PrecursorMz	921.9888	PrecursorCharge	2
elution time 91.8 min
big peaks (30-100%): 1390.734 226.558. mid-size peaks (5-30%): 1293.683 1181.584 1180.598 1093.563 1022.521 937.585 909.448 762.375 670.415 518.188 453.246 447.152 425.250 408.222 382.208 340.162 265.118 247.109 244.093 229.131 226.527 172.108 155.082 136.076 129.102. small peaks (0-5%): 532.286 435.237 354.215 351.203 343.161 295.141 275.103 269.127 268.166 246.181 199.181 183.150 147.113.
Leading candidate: AGGPGLPLSALFTEASAQR
Confidence: 0.99
Molecular formula: C81H131N23O26
Theoretical neutral mass: 1841.9636 Da
Precursor mass error: -0.3 ppm
Share of listed intensity explained: 55%
Cleavages seen: 9 of 18
Protein match: Aldehyde dehydrogenase domain-containing protein (FOMPIDRAFT_1131822, S8DT42)
Residues the ladder does not order: A1-G5, T13-E14, A15-R19
What each peak is: 532.286 y5, 762.375 y7, 909.448 y8, 1022.521 y9, 1093.563 y10, 1180.598 y11, 1293.683 y12, 1390.734 y13, 340.162 b5, 453.246 b6, 435.237 b6-H2O, 425.250 a6, 155.082 GP internal, 268.166 PGL internal, 269.127 GGPG internal

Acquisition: The sample was prepared from Fomitopsis pinicola. The digestion used trypsin. Run on Orbitrap Exploris 480.